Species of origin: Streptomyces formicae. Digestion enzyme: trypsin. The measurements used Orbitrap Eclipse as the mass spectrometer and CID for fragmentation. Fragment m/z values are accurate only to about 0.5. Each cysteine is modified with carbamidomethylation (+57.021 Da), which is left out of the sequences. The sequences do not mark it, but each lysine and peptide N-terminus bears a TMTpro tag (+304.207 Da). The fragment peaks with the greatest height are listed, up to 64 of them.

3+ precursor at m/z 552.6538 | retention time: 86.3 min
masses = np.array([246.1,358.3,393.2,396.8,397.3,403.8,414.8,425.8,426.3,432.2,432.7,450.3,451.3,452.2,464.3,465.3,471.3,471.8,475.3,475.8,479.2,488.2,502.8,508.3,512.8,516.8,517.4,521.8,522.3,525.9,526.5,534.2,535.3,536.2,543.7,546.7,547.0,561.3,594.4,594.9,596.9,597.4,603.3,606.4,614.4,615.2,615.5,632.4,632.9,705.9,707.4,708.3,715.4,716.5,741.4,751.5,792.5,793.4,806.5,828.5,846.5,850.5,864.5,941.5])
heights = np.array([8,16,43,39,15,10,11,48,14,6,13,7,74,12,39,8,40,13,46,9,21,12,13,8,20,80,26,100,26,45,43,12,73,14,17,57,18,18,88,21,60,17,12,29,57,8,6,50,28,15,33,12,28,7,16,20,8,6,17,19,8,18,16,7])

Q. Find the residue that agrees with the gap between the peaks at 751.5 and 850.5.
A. Measured gap 99.0 versus residue mass 99.1: a match to valine (V).

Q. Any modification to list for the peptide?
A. No modification to report.

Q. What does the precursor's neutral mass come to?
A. Multiplying (m/z − 1.00728) by 3 gives a neutral mass of 1654.940 Da.

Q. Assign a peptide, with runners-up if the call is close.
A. TTPFVVTAAAFAR
Probability: 99%

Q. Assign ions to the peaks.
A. 516.8 [b7-H2O++], 535.3 [y5], 596.9 [b9++], 546.7 [precursor-H2O+++], 632.4 [b10++], 475.3 [b6++], 525.9 [b7++], 393.2 [y3], 464.3 [y4], 707.4 [y7], 606.4 [y6], 751.5 [b4], 561.3 [b8++], 850.5 [b5], 806.5 [y8], 741.4 [b12++], 705.9 [b11++], 536.2 [y5 isotope], 708.3 [y7 isotope], 403.8 [y8++], 465.3 [y4 isotope], 246.1 [y2]